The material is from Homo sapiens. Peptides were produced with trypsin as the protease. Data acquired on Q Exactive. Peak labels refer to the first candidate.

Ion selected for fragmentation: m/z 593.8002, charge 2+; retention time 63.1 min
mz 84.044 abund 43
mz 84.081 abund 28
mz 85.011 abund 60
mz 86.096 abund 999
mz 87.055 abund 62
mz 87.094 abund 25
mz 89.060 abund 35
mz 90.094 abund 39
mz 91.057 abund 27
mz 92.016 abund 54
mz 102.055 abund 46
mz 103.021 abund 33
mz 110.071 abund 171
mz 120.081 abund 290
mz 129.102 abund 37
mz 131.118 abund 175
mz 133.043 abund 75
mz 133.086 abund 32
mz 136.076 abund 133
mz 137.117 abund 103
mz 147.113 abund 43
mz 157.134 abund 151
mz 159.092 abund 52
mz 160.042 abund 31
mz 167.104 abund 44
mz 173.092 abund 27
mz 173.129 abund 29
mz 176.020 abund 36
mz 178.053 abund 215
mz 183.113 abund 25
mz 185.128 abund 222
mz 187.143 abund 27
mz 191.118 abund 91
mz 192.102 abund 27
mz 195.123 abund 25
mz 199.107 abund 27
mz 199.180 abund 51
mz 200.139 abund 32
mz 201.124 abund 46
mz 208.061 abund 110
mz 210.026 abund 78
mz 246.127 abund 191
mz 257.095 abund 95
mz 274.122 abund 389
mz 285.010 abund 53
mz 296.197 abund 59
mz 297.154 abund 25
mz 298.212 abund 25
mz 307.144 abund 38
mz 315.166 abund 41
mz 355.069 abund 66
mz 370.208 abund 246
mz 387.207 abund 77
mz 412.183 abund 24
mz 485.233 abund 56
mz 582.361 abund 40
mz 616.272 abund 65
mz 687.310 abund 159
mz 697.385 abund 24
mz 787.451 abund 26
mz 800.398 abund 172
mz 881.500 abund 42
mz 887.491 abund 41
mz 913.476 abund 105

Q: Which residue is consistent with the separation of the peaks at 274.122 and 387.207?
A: The two peaks differ by 113.085; this matches leucine or isoleucine (L/I), residue mass 113.084.

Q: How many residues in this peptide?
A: 11 residues.

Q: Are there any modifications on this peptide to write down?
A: Yes, carbamidomethylation on C2 and a heavy SILAC label on R11.

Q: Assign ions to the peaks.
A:
  185.128 y1
  370.208 y4
  485.233 y5
  616.272 y6
  687.310 y7
  800.398 y8
  913.476 y9
  274.122 b2
  387.207 b3
  246.127 a2
  298.212 internal ILA
  86.096 Imm-L/I
  133.043 Imm-C(cam)

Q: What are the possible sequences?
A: {"IC[Carbamidomethyl]ILAMDGAGR[Label:13C(6)15N(4)]": 0.99}